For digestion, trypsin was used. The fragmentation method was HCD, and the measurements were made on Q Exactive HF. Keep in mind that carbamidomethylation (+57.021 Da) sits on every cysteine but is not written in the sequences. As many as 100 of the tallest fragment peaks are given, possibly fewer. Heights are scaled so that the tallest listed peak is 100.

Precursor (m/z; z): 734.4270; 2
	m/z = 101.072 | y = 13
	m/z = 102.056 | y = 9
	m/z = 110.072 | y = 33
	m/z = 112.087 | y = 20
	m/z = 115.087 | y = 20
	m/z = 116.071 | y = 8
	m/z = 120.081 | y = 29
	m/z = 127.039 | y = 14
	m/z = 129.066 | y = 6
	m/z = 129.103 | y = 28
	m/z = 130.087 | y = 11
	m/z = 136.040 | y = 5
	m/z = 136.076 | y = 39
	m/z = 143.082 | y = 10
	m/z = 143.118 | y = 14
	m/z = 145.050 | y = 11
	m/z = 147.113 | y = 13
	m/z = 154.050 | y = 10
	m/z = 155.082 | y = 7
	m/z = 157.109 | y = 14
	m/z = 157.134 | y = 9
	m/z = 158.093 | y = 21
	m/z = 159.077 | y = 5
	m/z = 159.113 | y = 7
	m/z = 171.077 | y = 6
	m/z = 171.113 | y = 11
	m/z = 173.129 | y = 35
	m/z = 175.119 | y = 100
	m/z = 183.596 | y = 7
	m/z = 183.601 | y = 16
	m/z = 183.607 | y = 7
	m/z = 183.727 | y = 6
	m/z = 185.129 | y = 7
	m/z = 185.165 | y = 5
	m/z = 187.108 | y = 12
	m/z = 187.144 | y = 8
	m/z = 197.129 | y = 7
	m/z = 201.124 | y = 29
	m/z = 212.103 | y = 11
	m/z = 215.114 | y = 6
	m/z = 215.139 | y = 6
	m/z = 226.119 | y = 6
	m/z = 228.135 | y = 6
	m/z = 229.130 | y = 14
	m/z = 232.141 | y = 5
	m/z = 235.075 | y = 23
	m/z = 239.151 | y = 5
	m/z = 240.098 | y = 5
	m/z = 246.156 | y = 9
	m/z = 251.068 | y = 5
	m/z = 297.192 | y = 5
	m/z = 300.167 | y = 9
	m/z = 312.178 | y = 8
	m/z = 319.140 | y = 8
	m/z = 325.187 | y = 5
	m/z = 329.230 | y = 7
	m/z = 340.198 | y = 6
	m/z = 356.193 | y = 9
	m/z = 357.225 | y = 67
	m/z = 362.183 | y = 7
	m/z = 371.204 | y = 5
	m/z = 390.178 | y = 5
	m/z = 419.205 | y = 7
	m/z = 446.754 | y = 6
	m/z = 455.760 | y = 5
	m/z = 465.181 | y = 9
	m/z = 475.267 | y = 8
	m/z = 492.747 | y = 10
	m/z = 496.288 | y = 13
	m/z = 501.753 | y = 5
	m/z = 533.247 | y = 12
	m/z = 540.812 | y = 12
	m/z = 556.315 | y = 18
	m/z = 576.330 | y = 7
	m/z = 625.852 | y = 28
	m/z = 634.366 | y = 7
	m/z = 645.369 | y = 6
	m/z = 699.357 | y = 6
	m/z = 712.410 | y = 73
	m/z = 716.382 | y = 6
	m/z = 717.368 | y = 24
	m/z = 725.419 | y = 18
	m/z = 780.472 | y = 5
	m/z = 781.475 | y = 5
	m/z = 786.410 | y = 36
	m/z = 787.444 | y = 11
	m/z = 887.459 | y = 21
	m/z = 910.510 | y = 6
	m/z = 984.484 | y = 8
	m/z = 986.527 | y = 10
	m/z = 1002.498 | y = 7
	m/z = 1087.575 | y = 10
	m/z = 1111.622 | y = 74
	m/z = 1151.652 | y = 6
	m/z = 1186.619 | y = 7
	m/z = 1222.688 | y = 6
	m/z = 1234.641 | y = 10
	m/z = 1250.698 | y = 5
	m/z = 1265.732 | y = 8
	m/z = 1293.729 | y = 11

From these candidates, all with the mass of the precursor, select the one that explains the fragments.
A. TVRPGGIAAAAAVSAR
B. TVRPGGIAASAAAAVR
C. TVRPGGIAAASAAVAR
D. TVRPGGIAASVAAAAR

Select D (TVRPGGIAASVAAAAR). Ion types: b and y; matched: 11 for A, 11 for B, 11 for C and 16 for D.

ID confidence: near certain, 99%
Assignments: imm R-NH3 = 112.087, y1-H2O = 157.109, y1-NH3 = 158.093, a2 = 173.129, y1 = 175.119, b2 = 201.124, int PGG = 212.103, int GGI = 228.135, y2-NH3 = 229.130, y2 = 246.156, y3-NH3 = 300.167, int PGGI = 325.187, a3 = 329.230, b3-NH3 = 340.198, b3 = 357.225, y4-NH3 = 371.204, b10-H2O^2 = 446.754, b10^2 = 455.760, b11-H2O^2 = 496.288, b12^2 = 540.812, y13^2 = 556.315, b13^2 = 576.330, y14-NH3^2 = 625.852, y14^2 = 634.366, y7 = 645.369, p-H2O^2 = 725.419, y9 = 787.444, b10 = 910.510, y13 = 1111.622, b13 = 1151.652, b14 = 1222.688, y14-NH3 = 1250.698, a15 = 1265.732, b15 = 1293.729